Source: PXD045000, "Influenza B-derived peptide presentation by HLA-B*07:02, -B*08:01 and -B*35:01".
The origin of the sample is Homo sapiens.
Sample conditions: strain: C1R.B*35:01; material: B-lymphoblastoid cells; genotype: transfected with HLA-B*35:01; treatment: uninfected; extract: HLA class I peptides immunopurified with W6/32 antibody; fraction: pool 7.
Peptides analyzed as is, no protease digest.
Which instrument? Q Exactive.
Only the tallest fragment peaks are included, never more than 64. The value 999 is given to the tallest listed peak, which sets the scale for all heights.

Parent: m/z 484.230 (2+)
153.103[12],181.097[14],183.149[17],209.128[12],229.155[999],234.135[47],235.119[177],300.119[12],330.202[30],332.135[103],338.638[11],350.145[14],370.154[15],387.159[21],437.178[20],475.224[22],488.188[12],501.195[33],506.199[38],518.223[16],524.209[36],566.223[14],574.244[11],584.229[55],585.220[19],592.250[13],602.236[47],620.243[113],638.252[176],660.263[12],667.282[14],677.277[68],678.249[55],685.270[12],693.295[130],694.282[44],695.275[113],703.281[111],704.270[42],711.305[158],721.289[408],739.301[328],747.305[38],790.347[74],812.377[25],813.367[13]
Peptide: HPDSSNTPL
ID confidence: confident, 99%
Mods: none
Elemental formula: C40H62N12O16
Monoisotopic mass: 966.4407 Da
Backbone bonds with an ion: 6 of 8
Measured neutral mass: 966.445 Da
Order not fixed by the main ion series: H1-P2, P8-L9
Peaks accounted for: 229.155 [y2], 235.119 [b2], 300.119 [PDS internal], 330.202 [y3], 332.135 [b3-H2O], 350.145 [b3], 370.154 [b7^2], 437.178 [b4], 475.224 [prec-H2O^2], 501.195 [PDSSN internal], 506.199 [b5-H2O], 524.209 [b5], 620.243 [b6-H2O], 638.252 [b6], 711.305 [a7], 721.289 [b7-H2O], 739.301 [b7], 812.377 [y8-H2O], 813.367 [y8-NH3]